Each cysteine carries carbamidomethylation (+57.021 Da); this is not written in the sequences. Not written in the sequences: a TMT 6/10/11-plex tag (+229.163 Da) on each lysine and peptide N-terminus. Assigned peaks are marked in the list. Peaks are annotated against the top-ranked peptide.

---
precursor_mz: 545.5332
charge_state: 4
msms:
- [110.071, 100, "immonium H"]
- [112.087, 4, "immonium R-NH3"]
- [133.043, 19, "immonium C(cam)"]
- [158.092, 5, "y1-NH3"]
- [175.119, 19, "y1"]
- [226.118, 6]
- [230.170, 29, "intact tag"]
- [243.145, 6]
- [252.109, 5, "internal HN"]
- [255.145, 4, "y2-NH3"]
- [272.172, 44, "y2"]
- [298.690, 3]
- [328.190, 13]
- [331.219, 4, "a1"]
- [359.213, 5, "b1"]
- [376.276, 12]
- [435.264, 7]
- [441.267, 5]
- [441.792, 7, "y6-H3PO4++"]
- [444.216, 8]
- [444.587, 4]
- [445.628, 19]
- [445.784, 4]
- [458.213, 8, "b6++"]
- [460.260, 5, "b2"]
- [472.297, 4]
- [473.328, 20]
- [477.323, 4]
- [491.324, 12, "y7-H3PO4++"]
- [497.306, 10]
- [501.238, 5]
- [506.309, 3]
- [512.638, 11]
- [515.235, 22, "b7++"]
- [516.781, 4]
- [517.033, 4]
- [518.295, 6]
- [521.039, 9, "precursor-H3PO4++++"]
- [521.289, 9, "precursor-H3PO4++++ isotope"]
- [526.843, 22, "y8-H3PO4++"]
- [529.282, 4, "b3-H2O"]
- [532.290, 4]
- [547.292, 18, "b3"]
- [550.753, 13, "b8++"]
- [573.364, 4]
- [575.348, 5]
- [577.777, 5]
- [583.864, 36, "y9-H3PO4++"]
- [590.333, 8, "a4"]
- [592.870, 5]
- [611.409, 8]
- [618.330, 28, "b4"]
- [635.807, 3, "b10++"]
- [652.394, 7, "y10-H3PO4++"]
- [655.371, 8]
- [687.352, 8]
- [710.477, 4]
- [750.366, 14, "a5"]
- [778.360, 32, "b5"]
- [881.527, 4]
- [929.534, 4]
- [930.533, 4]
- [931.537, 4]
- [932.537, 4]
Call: ETSACHNAVALKS(ph)PR (secure)
Modified residues: phosphorylation on S13 | Precursor mass error: +0.7 ppm | Cleavages seen: 11 of 14 | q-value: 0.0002 | Observed mass: 2178.104 Da

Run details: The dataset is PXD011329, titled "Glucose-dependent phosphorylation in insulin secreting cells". Organism: Rattus norvegicus. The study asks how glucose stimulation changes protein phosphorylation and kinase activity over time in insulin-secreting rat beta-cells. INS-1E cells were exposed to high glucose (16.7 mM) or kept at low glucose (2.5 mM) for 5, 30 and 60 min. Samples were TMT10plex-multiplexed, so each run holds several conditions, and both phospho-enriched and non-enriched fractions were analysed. Digestion enzyme: trypsin. These spectra were measured on LTQ Orbitrap Elite.